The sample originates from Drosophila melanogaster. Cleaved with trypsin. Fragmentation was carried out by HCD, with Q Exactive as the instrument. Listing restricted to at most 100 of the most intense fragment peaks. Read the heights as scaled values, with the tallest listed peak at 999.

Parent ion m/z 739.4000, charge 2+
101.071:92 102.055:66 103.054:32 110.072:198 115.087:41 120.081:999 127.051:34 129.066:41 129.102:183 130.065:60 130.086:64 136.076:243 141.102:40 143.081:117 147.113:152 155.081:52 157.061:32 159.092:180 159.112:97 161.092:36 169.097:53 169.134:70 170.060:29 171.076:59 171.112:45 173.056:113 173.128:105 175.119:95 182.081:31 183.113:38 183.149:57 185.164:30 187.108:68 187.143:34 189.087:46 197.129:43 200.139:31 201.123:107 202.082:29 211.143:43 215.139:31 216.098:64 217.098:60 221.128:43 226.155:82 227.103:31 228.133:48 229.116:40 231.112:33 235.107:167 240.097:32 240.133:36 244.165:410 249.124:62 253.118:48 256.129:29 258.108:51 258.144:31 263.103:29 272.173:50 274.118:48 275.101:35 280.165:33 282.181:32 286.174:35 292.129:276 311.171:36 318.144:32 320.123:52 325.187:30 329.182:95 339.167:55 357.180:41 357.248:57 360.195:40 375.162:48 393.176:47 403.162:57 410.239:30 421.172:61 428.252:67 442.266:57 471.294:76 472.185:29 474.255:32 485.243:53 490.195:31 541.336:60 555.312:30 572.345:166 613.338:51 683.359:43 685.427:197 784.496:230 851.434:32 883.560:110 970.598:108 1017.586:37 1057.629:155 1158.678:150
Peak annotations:
m/z 147.113: y1 +K
m/z 244.165: y2 +P
m/z 357.248: y3 +L
m/z 471.294: y4 +N
m/z 572.345: y5 +T
m/z 685.427: y6 +I
m/z 784.496: y7 +V
m/z 883.560: y8 +V
m/z 970.598: y9 +S
m/z 1057.629: y10 +S
m/z 1158.678: y11 +T
m/z 173.056: b2 +GN[Deamidated]
m/z 320.123: b3 +F
m/z 421.172: b4 +T
m/z 129.102: y1-H2O
m/z 130.086: y1-NH3
m/z 226.155: y2-H2O
m/z 555.312: y5-NH3
m/z 403.162: b4-H2O
m/z 490.195: b5-H2O
m/z 292.129: a3
m/z 393.176: a4
m/z 159.112: int SV-CO
m/z 161.092: int TS-CO
m/z 169.097: int SV-H2O
m/z 171.076: int TS-H2O
m/z 183.149: int LP-CO
m/z 187.108: int SV
m/z 187.143: int IT-CO
m/z 189.087: int TS
m/z 197.129: int IT-H2O
m/z 200.139: int NL-CO
m/z 211.143: int LP
m/z 215.139: int IT
m/z 216.098: int TN
m/z 221.128: int FT-CO
m/z 228.133: int NL
m/z 231.112: int FT-H2O
m/z 235.107: int N[Deamidated]F-CO
m/z 249.124: int FT
m/z 263.103: int N[Deamidated]F
m/z 311.171: int ITN-H2O
m/z 325.187: int NLP
m/z 329.182: int ITN
m/z 428.252: int VITN
m/z 442.266: int ITNL
m/z 120.081: Imm-F
Top candidate: GN[Deamidated]FTSSVVITNLPK
Confidence: 98%
Error: +2.1 ppm
Share of listed intensity explained: 63%
Backbone bonds with an ion: 12 of 13
Protein: GH03795p (Dmel\CG18178, Q9VT38)
Protein positions: 214-227
Neutral mass: 1476.785 Da